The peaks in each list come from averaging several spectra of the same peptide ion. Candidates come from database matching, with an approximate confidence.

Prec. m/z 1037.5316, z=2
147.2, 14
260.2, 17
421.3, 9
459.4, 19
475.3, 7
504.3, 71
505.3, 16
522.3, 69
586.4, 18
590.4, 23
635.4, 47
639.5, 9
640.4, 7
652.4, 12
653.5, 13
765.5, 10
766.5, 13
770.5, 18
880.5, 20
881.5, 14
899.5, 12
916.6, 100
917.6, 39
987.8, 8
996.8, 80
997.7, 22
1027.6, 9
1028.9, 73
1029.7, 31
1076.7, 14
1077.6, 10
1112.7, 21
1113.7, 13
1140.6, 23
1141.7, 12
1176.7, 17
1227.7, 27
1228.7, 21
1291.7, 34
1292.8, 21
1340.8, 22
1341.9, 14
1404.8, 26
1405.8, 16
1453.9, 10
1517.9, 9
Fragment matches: 147.2 (y1 +K), 260.2 (y2 +I), 459.4 (y4 +QA), 590.4 (y5 +M), 916.6 (y8 +PTQ), 1029.7 (y9 +L), 1176.7 (y10 +M(ox)), 1291.7 (y11 +D), 1404.8 (y12 +L), 1517.9 (y13 +L), 899.5 (y8-NH3), 652.4 (b6-H2O), 653.5 (b6-NH3), 765.5 (b7-H2O), 766.5 (b7-NH3), 880.5 (b8-H2O), 1027.6 (b9-H2O), 1140.6 (b10-H2O), 1227.7 (a11), 1028.9 (precursor-H2O^2+), 917.6 (y8 13C), 1292.8 (y11 13C), 1405.8 (y12 13C)
Interpretation: QPETTLLDM(ox)LPTQMQAIK 0.99
Modified residues: oxidation on M9
Order not shown by the fragments: Q1-T5, P11-Q13, Q15-A16

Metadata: The sample is from Zea mays. Peptides were fragmented with HCD. Fragments were measured at unit resolution, so match them within 0.5 m/z.